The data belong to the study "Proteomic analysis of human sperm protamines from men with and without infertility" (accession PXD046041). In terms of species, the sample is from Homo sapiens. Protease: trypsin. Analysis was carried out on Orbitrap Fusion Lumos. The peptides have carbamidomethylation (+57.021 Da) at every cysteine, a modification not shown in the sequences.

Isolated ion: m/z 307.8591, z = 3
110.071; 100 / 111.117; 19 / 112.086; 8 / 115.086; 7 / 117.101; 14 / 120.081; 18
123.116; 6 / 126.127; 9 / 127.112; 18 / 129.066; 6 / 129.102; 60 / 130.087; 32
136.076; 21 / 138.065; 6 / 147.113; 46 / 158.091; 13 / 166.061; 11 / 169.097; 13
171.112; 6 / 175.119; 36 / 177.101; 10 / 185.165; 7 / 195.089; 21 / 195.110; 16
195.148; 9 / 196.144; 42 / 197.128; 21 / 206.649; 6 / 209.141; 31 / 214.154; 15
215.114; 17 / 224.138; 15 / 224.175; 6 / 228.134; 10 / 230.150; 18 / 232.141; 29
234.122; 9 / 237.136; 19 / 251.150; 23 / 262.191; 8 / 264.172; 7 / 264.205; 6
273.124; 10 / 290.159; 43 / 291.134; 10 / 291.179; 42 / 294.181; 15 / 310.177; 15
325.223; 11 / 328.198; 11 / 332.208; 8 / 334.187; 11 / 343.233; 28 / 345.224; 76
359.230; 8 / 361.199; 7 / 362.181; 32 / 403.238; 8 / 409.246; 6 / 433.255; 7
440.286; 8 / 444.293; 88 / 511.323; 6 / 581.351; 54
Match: VQLHVLGR (confident)
Chemical formula: C41H72N14O10 | Calculated monoisotopic mass: 920.5556 Da | Bonds covered: 6 of 7 | Protein match: Semaphorin-3F (SEMA3F, Q13275) | Position in protein: 692-699 | Taxon: Homo sapiens | Stretches of unproven order: V1-Q2
Assigned peaks:
ion	m/z
imm(H)	110.07
imm(R-17)	112.09
y1-17	158.09
y1	175.12
y2-17	215.11
b2	228.13
y2	232.14
y5(2+)	291.18
y3-17	328.20
y3	345.22
y7-17(2+)	403.24
y4	444.29
y5	581.35